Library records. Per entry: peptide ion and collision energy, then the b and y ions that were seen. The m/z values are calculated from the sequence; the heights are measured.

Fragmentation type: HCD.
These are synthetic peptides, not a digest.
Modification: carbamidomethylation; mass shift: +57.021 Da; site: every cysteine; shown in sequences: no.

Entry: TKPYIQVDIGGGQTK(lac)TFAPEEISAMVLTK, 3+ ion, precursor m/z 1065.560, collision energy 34
• 147.113[10] = y1
• 230.150[22] = b2
• 248.160[13] = y2
• 327.203[5] = b3
• 361.245[14] = y3
• 375.215[5] = y7²⁺
• 460.313[15] = y4
• 591.353[10] = y5
• 603.350[5] = b5
• 609.326[21] = y11²⁺
• 662.391[7] = y6
• 731.409[7] = b6
• 749.423[26] = y7
• 830.477[11] = b7
• 862.507[11] = y8
• 945.504[13] = b8
• 991.549[14] = y9
• 1058.588[12] = b9
• 1115.609[7] = b10
• 1120.592[12] = y10
• 1217.645[100] = y11
• 1229.652[9] = b12
• 1288.682[35] = y12
• 1357.711[10] = b13
• 1435.750[18] = y13
• 1458.759[13] = b14
• 1536.798[20] = y14

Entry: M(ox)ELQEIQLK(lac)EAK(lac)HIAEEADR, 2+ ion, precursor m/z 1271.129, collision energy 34
• 175.119[70] = y1
• 277.085[74] = b2
• 361.183[31] = y3
• 390.169[65] = b3
• 490.226[32] = y4
• 518.228[27] = b4
• 619.268[29] = y5
• 647.271[47] = b5
• 690.305[93] = y6
• 760.355[21] = b6
• 770.884[9] = y12²⁺
• 803.389[41] = y7
• 891.455[8] = y14²⁺
• 940.448[100] = y8
• 1001.497[10] = b8
• 1140.564[31] = y9
• 1211.601[59] = y10
• 1340.644[84] = y11
• 1540.760[84] = y12
• 1653.844[46] = y13
• 1781.903[52] = y14
• 1894.987[22] = y15

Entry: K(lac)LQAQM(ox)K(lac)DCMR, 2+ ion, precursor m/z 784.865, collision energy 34
• 175.119[100] = y1
• 314.207[91] = b2
• 442.266[82] = b3
• 513.303[19] = b4

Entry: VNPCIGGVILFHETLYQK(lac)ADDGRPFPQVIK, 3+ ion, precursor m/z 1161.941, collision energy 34
• 147.113[29] = y1
• 214.119[78] = b2
• 260.197[27] = y2
• 311.171[11] = b3
• 359.265[12] = y3
• 471.202[12] = b4
• 521.314[24] = y9²⁺
• 578.827[11] = y10²⁺
• 584.286[7] = b5
• 584.377[38] = y5
• 641.308[55] = b6
• 671.859[3] = y12²⁺
• 731.445[3] = y6
• 771.917[7] = y13²⁺
• 828.498[28] = y7
• 835.947[4] = y14²⁺
• 910.482[17] = b9
• 917.478[7] = y15²⁺
• 984.599[4] = y8
• 1023.566[6] = b10
• 1024.544[11] = y17²⁺
• 1041.620[100] = y9
• 1089.066[10] = y18²⁺
• 1156.647[49] = y10
• 1157.595[51] = y19²⁺
• 1231.129[34] = y20²⁺
• 1250.612[9] = b22²⁺
• 1271.674[34] = y11
• 1287.671[33] = y21²⁺
• 1342.711[54] = y12
• 1344.213[40] = y22²⁺
• 1393.747[9] = y23²⁺
• 1422.258[18] = y24²⁺
• 1450.769[76] = y25²⁺
• 1507.311[44] = y26²⁺
• 1542.828[39] = y13
• 1670.886[21] = y14
• 1833.949[26] = y15
• 1947.033[11] = y16

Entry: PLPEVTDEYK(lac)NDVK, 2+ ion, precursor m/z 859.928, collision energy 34
• 147.113[22] = y1
• 211.144[48] = b2
• 246.181[33] = y2
• 308.197[4] = b3
• 361.208[10] = y3
• 437.239[9] = b4
• 475.251[31] = y4
• 536.308[5] = b5
• 675.367[40] = y5
• 679.827[3] = b11²⁺
• 754.859[36] = y12²⁺
• 811.401[5] = y13²⁺
• 838.430[39] = y6
• 967.473[23] = y7
• 1082.500[45] = y8
• 1183.548[100] = y9
• 1282.616[68] = y10
• 1411.659[29] = y11
• 1508.712[57] = y12

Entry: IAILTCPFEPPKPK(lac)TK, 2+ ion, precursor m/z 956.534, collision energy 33
• 147.113[2] = y1
• 185.128[30] = b2
• 248.160[2] = y2
• 298.213[31] = b3
• 411.297[4] = b4
• 448.277[3] = y3
• 512.344[3] = b5
• 545.329[40] = y4
• 620.850[5] = y10²⁺
• 673.424[3] = y5
• 770.477[9] = y6
• 867.530[100] = y7
• 996.572[4] = y8
• 1143.641[4] = y9
• 1240.694[53] = y10